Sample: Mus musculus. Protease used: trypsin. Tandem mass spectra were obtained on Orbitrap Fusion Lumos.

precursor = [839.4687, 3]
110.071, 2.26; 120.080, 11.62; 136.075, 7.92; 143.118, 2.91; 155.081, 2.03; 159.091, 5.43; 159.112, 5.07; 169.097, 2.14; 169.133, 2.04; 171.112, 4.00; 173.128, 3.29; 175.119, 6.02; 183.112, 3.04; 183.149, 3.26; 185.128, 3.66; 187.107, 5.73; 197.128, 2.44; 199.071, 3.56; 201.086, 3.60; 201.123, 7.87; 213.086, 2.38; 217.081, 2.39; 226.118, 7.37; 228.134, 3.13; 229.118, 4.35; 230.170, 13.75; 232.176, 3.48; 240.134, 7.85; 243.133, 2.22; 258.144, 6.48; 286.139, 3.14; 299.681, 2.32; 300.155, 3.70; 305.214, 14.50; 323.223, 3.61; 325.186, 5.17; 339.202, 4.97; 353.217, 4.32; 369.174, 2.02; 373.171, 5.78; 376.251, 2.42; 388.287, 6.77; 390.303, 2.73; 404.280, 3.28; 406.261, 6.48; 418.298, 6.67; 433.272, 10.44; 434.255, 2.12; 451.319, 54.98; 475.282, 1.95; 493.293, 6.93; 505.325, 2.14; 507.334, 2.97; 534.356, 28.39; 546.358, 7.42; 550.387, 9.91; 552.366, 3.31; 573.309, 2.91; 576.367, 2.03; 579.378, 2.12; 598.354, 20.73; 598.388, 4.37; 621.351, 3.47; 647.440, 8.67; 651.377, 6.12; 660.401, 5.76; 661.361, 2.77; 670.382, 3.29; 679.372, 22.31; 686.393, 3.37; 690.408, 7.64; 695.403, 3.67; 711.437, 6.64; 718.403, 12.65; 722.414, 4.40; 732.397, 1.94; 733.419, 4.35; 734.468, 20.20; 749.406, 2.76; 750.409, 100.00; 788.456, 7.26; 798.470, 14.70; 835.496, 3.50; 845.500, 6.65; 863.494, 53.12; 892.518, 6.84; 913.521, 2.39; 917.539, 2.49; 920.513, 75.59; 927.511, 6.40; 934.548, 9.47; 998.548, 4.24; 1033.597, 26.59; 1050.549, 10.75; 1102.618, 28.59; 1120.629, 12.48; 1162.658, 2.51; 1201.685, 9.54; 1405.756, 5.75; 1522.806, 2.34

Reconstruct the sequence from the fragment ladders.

Charge 3+ and m/z 839.4687 put the neutral mass of the precursor at 2515.384 Da.

y series, reading in from the C-terminus, initial value water plus a proton (19.018):
y1 451.319: +432.301 = K(+304.21)
y2 598.354: +147.035 = M(+15.99)
y3 711.437: +113.083 = L/I
y4 798.470: +87.033 = S
y5 927.511: +129.041 = E
y6 998.548: +71.037 = A
Mass difference, last y ion to MH+: 1517.84 = unidentified residues

b-ion series, N-terminus onward, starting at 1.007 (a proton):
b1 406.261: +405.254 = T with the terminal +304.21
b2 493.293: +87.032 = S
b3 679.372: +186.079 = W
b4 750.409: +71.037 = A
b5 863.494: +113.085 = L/I
b6 920.513: +57.019 = G
b7 1033.597: +113.084 = L/I
b8 1120.629: +87.032 = S
b ion 1405.756: +285.127 = maybe E + R; order not shown

From b 1405.756, y 998.548 and the neutral mass: 113.09 = L/I

Sequence with mass gaps: [+304.2071]-TSWALGLS<gap 285.127>LAESLM[+15.9949]K[+304.2071]. Any L could be I.

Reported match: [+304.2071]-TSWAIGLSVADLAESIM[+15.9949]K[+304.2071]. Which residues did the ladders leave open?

VAD accounts for the 285.127 gap (calc. 285.132).
Peptide mass: 2515.385 Da (calculated).

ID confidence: confident, 99%
Fragment assignments: {"int(IG-CO)": 143.118, "imm(W)": 159.091, "int(SV-CO)": 159.112, "int(SV-H2O)": 169.097, "int(IG)": 171.112, "int(LS-CO)": 173.128, "int(LS-H2O)": 183.112, "int(AI)": 185.128, "int(SV)": 187.107, "int(ES-H2O)": 199.071, "int(AE)": 201.086, "int(LS)": 201.123, "int(ES)": 217.081, "int(DL)": 229.118, "int(GLS-H2O)": 240.134, "int(GLS)": 258.144, "int(VAD)": 286.139, "y2 2+": 299.681, "int(ADL)": 300.155, "tag ion": 305.214, "int(SVAD)": 373.171, "b1": 406.261, "y1": 451.319, "b2-H2O": 475.282, "b2": 493.293, "y2-CH4SO": 534.356, "y2": 598.354, "y3-CH4SO": 647.440, "a3": 651.377, "b3-H2O": 661.361, "b3": 679.372, "y3": 711.437, "a4": 722.414, "b4-H2O": 732.397, "y4-CH4SO": 734.468, "b4": 750.409, "y4": 798.470, "a5": 835.496, "b5": 863.494, "a6": 892.518, "b6": 920.513, "y5": 927.511, "y6-CH4SO": 934.548, "y6": 998.548, "b7": 1033.597, "b8-H2O": 1102.618, "b8": 1120.629, "y8-CH4SO": 1162.658, "b9-H2O": 1201.685, "b11": 1405.756}